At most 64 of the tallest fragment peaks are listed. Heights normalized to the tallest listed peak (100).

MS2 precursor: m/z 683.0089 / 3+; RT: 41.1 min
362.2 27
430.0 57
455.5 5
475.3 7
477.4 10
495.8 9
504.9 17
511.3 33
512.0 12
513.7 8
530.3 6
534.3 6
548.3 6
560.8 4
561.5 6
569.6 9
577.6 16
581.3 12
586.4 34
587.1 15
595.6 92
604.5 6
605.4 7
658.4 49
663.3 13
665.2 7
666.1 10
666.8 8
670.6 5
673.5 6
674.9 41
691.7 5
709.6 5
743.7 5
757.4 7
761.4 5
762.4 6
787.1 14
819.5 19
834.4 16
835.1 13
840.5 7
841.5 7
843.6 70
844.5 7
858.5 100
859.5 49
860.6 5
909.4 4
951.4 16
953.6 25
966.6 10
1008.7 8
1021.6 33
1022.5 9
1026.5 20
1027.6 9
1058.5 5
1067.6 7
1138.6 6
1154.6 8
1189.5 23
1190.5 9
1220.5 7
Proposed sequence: SGVHSGDSISVYPAQSLSQK
Estimated probability: 0.99
Other contenders: none close
Mods: none
Theoretical neutral mass: 2046.0018 Da
Precursor error: +1.5 ppm
Cleavages seen: 8 of 19
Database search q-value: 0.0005
Source protein: Carbamoyl phosphate synthase large chain (carB, A0A1M6BF67)
Measured neutral mass: 2046.005 Da
Marked peaks: 858.5 is y8, 595.6 is b12²⁺, 843.6 is b17²⁺, 430.0 is y8²⁺, 859.5 is y8 isotope, 586.4 is b12-H2O²⁺, 511.3 is y9²⁺, 1021.6 is y9, 362.2 is y3, 1189.5 is b12, 1026.5 is b11, 504.9 is b11-H2O²⁺, 834.4 is b17-H2O²⁺ or y16²⁺, 951.4 is b19²⁺, 787.1 is b16²⁺, 1027.6 is b11 isotope, 1022.5 is y9 isotope, 1190.5 is b12 isotope, 513.7 is b11²⁺, 475.3 is y4, 604.5 is y11²⁺, 761.4 is y7, 560.8 is y10²⁺, 909.4 is b10-H2O

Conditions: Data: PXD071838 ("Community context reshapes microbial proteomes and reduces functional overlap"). The protease here was trypsin. Precursors were fragmented using CID. MS2 resolution: low (0.5 m/z tolerance).